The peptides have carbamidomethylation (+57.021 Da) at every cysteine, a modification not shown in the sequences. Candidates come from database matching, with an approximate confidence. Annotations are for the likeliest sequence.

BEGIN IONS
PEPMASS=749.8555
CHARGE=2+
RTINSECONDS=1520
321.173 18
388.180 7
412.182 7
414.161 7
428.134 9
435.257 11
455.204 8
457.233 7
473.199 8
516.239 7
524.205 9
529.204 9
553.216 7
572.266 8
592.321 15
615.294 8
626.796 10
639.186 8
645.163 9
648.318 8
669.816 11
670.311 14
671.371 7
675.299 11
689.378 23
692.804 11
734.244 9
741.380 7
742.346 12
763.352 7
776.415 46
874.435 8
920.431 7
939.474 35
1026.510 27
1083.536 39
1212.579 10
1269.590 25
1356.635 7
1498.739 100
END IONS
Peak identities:
321.173,y3
592.321,y6
689.378,y7
776.415,y8
939.474,y9
1026.510,y10
1083.536,y11
1212.579,y12
1269.590,y13
1356.635,y14
473.199,b6
671.371,y7-H2O
626.796,y13-NH3^2
669.816,y14-H2O^2
670.311,y14-NH3^2
Top candidate: AASGEGSYSPSALSSK
Est. probability: 0.99
Modifications: none; Precursor error: +1.2 ppm; Share of listed intensity explained: 50%; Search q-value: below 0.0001

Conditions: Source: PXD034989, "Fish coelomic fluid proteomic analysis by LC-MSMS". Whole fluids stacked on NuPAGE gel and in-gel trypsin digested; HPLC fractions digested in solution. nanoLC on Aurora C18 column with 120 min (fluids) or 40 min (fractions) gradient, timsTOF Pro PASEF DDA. Digestion enzyme: trypsin. Instrument for these spectra: timsTOF Pro.